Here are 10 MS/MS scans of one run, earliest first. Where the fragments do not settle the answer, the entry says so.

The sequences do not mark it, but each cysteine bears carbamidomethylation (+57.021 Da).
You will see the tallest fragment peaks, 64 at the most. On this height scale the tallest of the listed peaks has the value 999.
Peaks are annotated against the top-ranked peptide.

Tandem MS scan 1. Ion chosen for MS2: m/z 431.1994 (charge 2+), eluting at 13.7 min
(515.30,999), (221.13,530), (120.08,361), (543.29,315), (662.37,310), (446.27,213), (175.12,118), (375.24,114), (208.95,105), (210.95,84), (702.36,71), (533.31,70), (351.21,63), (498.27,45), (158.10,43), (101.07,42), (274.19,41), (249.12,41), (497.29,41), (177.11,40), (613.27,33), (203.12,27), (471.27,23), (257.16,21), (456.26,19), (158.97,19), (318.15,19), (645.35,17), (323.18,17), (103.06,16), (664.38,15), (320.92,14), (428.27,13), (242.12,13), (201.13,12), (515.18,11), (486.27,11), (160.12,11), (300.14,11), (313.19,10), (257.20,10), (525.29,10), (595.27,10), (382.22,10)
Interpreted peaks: 175.12 (y1 +R); 274.19 (y2 +V); 375.24 (y3 +T); 446.27 (y4 +A); 613.27 (y5 +S(ph)); 249.12 (b2 +TF); 257.16 (y2-17); 515.30 (y5-98); 662.37 (y6-98); 221.13 (a2); 120.08 (imm. F)
Possible sequences:
* TFS(ph)ATVR (0.95)
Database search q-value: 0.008

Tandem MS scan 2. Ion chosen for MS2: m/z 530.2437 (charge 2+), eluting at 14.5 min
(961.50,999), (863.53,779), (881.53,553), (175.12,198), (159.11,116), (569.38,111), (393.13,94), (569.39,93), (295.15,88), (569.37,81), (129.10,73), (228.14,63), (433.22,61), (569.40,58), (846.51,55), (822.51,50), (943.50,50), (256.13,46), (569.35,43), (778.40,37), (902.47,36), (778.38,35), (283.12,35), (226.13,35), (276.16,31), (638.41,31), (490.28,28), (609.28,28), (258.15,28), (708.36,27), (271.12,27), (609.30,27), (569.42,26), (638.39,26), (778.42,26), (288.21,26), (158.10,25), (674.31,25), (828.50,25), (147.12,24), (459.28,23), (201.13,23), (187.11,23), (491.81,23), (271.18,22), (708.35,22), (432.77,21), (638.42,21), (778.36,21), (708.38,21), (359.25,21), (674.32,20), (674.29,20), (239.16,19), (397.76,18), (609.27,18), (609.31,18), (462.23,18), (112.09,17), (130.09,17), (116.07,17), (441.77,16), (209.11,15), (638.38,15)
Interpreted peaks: no ion series assigned
Possible sequences: unidentified

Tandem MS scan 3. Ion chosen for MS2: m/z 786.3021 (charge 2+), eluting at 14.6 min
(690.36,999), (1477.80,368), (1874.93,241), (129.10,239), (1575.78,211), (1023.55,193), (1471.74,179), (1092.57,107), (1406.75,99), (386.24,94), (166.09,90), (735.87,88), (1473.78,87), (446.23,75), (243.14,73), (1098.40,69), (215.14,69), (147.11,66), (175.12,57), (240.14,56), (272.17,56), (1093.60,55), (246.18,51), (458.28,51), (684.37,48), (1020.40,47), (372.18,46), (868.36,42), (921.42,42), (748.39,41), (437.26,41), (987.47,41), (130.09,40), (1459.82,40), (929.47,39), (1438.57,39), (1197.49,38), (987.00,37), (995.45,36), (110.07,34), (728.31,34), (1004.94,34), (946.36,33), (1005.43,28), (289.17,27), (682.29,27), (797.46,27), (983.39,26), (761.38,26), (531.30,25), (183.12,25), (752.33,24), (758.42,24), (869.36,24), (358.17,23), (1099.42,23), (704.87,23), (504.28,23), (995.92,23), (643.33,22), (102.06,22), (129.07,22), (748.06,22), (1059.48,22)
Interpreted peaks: no ion series assigned
Possible sequences: no confident match

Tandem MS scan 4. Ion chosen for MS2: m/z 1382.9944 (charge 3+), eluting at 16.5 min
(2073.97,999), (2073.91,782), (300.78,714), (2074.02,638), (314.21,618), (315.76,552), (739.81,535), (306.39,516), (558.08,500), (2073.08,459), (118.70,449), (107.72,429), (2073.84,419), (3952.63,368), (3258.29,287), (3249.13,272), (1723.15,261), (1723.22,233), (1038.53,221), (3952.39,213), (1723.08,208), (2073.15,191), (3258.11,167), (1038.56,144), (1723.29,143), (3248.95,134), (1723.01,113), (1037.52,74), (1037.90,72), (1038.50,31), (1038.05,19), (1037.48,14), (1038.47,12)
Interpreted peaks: no ion series assigned
Possible sequences: unassigned

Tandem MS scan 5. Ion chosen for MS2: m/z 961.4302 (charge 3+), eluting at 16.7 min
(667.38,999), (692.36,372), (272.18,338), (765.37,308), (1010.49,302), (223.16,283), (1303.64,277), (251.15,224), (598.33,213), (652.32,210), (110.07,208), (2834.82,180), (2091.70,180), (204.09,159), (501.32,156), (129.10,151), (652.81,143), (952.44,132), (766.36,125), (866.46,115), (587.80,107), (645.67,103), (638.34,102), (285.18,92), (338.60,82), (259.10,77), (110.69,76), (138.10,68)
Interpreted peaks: no ion series assigned
Possible sequences: unassigned

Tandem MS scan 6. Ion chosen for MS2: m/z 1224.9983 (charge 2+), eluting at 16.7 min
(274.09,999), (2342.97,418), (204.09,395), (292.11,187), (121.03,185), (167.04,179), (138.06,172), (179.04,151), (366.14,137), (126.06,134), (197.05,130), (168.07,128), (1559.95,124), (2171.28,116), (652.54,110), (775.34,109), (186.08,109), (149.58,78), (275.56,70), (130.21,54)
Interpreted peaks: 775.34 (b7)
Possible sequences:
* GCAEMIISMDS(ph)NQIHS(ph)KDPR (0.20)
* GCAEMIIS(ph)MDSNQIHS(ph)KDPR (0.15)
* GCAEMIIS(ph)MDS(ph)NQIHSKDPR (0.05)
These differ only in where the modification sits.

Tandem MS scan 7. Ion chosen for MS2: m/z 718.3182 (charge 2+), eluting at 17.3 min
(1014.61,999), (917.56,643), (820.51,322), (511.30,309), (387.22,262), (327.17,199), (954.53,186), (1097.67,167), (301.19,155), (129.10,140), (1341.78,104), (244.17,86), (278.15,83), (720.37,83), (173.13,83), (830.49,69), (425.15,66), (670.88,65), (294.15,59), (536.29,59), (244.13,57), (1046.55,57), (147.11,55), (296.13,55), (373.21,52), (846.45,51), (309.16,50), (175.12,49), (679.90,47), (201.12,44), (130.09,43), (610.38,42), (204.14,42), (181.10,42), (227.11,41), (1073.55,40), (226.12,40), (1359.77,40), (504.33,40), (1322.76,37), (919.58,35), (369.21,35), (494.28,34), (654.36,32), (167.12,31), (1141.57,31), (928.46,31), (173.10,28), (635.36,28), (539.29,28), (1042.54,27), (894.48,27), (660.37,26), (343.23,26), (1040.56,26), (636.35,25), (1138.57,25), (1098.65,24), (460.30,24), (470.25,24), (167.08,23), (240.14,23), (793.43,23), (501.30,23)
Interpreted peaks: 147.11 (y1 +K); 294.15 (y2 +M(ox)); 635.36 (y5 +VEI); 201.12 (b2 +SL); 129.10 (y1-18); 130.09 (y1-17); 343.23 (y3-64); 173.13 (a2)
Possible sequences:
* SLTCTS(ph)AVEIM(ox)K (0.15)
* SLTCT(ph)SAVEIM(ox)K (0.10)
* SLT(ph)CTSAVEIM(ox)K (0.05)
These differ only in where the modification sits.

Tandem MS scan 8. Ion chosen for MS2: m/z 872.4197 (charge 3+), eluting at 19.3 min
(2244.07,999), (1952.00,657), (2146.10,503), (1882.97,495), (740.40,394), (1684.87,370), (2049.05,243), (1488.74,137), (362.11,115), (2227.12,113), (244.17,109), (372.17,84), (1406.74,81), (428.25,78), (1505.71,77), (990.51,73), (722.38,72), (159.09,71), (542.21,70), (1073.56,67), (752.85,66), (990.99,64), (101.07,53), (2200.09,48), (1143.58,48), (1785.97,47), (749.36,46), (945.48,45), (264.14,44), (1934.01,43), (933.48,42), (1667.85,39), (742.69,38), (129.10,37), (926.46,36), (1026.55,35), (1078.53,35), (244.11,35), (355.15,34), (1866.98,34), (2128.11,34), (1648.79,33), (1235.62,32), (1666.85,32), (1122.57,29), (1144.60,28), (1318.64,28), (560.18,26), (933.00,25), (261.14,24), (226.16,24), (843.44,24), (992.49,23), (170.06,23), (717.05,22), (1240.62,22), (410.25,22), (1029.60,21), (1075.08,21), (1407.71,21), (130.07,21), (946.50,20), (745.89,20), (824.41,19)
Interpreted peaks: 244.17 (y2 +PK); 428.25 (y4 +PS); 740.40 (y7 +PNT); 926.46 (y9 +AD); 1488.74 (y14); 1684.87 (y16 +PV); 1882.97 (y18 +PT); 2244.07 (y21 +PPS(ph)); 244.11 (b2 +WG); 372.17 (b3 +Q); 722.38 (y7-18); 1666.85 (y16-18); 1667.85 (y16-17); 933.48 (y18-17^2); 1952.00 (y19-98); 2049.05 (y20-98); 2146.10 (y21-98); 1073.56 (y21-98^2); 362.11 (internal PPS(ph)); 101.07 (imm. Q); 159.09 (imm. W)
Possible sequences:
* WGQPPS(ph)PTPVPRPPDADPNTPSPK (0.90)

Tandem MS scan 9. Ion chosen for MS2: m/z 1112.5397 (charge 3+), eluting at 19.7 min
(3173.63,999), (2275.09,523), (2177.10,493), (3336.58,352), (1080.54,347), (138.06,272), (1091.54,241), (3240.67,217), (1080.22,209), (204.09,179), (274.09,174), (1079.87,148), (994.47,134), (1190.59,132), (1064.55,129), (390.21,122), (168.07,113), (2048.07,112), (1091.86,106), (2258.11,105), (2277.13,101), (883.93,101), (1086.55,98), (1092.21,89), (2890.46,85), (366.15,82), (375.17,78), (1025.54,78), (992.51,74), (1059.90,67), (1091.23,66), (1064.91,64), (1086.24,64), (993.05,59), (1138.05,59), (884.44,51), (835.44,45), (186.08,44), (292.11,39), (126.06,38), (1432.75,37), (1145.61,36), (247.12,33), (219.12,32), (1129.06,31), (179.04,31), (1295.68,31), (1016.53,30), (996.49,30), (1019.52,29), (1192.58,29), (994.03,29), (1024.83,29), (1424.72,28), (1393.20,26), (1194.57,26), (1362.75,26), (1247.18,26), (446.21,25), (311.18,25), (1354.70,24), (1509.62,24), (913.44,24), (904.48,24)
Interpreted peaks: 390.21 (y3 +QSR); 994.47 (y9); 1190.59 (y11 +PV); 883.93 (y15^2); 2275.09 (y20); 1138.05 (y20^2); 1194.57 (y21^2 +L); 2890.46 (y26); 247.12 (b2 +M(ox)V); 375.17 (b3 +Q); 446.21 (b4 +A); 2177.10 (y20-98); 1145.61 (y21-98^2); 1393.20 (y25-18^2); 311.18 (b3-64); 2048.07 (b19-98); 1424.72 (b27-98^2); 219.12 (a2); 1079.87 (precursor-98^3)
Possible sequences:
* M(ox)VQASSQSLLPPAQDRPRS(ph)PVPSAFSDQSR (0.90)
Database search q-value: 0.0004

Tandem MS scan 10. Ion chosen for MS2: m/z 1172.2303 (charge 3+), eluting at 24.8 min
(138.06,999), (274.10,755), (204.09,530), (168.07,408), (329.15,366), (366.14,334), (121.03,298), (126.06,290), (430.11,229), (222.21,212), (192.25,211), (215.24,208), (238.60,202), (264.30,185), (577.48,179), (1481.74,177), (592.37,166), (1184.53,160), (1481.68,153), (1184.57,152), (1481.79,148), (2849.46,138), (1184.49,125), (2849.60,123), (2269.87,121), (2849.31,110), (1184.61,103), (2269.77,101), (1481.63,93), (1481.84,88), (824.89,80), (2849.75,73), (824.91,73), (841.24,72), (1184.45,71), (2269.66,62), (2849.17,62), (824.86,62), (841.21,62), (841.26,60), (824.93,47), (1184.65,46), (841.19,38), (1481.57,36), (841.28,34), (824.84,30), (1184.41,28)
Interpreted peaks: no ion series assigned
Possible sequences: not identified

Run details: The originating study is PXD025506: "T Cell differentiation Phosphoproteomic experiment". Origin (species): Mus musculus. enzyme=trypsin. Spectra from Q Exactive HF.